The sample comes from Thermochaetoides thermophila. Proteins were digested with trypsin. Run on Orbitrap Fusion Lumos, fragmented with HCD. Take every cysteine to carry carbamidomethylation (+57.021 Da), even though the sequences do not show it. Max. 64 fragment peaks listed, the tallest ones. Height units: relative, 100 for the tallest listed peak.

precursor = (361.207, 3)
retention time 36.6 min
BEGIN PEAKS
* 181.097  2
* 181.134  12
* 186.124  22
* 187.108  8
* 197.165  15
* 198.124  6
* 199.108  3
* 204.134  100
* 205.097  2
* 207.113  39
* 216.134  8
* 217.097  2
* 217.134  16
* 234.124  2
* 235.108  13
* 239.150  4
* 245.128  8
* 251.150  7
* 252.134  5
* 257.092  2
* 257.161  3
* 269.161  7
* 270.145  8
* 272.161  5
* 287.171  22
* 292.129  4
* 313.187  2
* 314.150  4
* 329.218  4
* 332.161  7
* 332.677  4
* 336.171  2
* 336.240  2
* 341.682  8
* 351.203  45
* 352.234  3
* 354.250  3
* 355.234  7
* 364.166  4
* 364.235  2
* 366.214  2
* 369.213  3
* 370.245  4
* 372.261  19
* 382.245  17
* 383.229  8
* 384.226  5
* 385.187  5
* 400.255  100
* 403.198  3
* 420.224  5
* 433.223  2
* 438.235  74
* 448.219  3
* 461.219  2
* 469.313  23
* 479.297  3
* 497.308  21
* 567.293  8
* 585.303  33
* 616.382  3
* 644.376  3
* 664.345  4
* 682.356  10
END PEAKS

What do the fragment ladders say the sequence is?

The neutral mass of the precursor (m/z 361.207, 3+) is 1080.599 Da.

y series read C-terminus first; origin at water plus a proton (19.018):
y2 204.134: +185.116 = possibly G + K (order not shown)
y3 351.203: +147.069 = F
y4 438.235: +87.032 = S
y5 585.303: +147.068 = F
y6 682.356: +97.053 = P
Last y ion to whole peptide (MH+): 399.25 = a gap that this step does not resolve

With a proton (1.007) as the starting point, the b ladder from the N-terminus reads:
b2 216.134: +215.127 = possibly K + S (order not shown)
b3 287.171: +71.037 = A
b4 400.255: +113.084 = L/I
b5 497.308: +97.053 = P
b6 644.376: +147.068 = F

Partial sequence: <215.127>ALPFSF<185.116>. Any L could be I.

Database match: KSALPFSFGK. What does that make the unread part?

KS accounts for the 215.127 gap (calc. 215.127).
GK accounts for the 185.116 gap (calc. 185.116).
Total: 1080.597 Da calculated, 1080.599 Da from the precursor.

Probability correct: 99%
Peak labels: 186.124: y2-H2O+; 187.108: y2-NH3+; 198.124: b2-H2O+; 199.108: b2-NH3+; 204.134: y2+; 205.097: int(FG); 207.113: int(FS-CO); 216.134: b2+; 217.097: int(FS-H2O); 217.134: int(PF-CO); 235.108: int(FS); 245.128: int(PF); 269.161: b3-H2O+; 270.145: b3-NH3+; 272.161: int(SAL); 287.171: b3+; 292.129: int(SFG); 314.150: int(PFS-H2O); 332.161: int(PFS); 332.677: y6-H2O++; 341.682: y6++; 351.203: y3+; 369.213: int(SALP); 372.261: a4+; 382.245: b4-H2O+; 383.229: b4-NH3+; 400.255: b4+; 420.224: y4-H2O+; 438.235: y4+; 469.313: a5+; 479.297: b5-H2O+; 497.308: b5+; 567.293: y5-H2O+; 585.303: y5+; 616.382: a6+; 644.376: b6+; 664.345: y6-H2O+; 682.356: y6+